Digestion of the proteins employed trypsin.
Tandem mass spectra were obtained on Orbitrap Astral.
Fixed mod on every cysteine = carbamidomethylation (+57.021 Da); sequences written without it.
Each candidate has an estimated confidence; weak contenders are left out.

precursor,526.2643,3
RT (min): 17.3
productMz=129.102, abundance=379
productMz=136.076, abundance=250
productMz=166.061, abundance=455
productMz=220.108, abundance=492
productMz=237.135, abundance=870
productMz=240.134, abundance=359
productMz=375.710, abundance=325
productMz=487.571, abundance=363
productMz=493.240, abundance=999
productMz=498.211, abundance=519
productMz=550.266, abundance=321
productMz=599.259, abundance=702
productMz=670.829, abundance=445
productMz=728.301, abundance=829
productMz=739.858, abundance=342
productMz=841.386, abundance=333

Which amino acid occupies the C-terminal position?
That is arginine (R).

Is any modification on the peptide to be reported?
No modifications to list.

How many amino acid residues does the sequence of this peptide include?
Peptide length = 12 residues.

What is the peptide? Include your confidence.
VHLEKEIETYCR (prob. 99%)

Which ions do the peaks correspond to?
{"136.076": "immonium Y", "237.135": "b2", "240.134": "b4++", "493.240": "y11+++", "498.211": "y3", "599.259": "y4", "670.829": "y10++", "728.301": "y5", "841.386": "y6"}